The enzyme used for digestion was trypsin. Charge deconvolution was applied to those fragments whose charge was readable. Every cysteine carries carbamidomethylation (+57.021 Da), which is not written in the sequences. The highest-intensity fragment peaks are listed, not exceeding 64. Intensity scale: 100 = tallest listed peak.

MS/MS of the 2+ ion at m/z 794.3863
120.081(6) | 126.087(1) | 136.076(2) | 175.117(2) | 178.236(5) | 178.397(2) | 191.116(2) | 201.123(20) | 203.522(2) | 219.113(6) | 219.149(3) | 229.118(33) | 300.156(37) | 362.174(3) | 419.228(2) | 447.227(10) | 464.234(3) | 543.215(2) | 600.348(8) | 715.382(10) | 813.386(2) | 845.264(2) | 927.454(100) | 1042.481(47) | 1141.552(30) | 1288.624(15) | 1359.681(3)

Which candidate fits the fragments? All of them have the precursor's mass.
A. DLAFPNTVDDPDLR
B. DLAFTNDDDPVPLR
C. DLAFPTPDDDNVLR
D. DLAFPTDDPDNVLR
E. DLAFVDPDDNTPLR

Answer: E
b and y ions that find a matching peak: 7 for A, 7 for B, 7 for C, 7 for D and 12 for E.

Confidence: secure
Fragment matches: 120.081 = imm. F, 175.117 = y1+, 201.123 = a2+, 219.113 = internal-AF, 229.118 = b2+, 300.156 = b3+, 362.174 = internal-FVD, 419.228 = a4+, 447.227 = b4+, 464.234 = y8++, 600.348 = y5+, 715.382 = y6+, 813.386 = y7-NH3+, 927.454 = y8+, 1042.481 = y9+, 1141.552 = y10+, 1288.624 = y11+, 1359.681 = y12+